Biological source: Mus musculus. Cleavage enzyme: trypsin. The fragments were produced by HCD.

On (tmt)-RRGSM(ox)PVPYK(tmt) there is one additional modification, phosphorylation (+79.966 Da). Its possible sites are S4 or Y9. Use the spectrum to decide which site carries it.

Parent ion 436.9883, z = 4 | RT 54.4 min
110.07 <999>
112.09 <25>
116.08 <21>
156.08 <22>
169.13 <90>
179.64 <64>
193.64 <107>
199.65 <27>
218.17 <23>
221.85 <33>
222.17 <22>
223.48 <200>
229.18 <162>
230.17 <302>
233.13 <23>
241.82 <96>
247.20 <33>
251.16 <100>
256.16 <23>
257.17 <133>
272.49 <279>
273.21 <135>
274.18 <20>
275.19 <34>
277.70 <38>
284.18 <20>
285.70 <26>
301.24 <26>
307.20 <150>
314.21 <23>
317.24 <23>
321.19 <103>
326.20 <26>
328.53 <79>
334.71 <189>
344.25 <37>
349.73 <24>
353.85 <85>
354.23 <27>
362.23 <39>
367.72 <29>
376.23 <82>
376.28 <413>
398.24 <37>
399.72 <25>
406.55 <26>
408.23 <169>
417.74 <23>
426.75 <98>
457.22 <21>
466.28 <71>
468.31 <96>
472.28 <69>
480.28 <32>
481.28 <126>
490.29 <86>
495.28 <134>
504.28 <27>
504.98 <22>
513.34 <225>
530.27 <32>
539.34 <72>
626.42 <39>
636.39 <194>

S4 fits y(2)+ at 539.34 and y(3)+ at 636.39; the alternative, Y9, fails to. It is on S4, making the peptide (tmt)-RRGS(ph)M(ox)PVPYK(tmt).

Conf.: 0.99
What each peak is: y(1)+ (376.28); intact tag (230.17); y(3)+ (636.39); b(4)-H3PO4++ (334.71); b(5)-H3PO4++ (408.23); b(1)++ (193.64); y(2)+ (539.34); imm. R-NH3 (112.09); b(5)++ (457.22)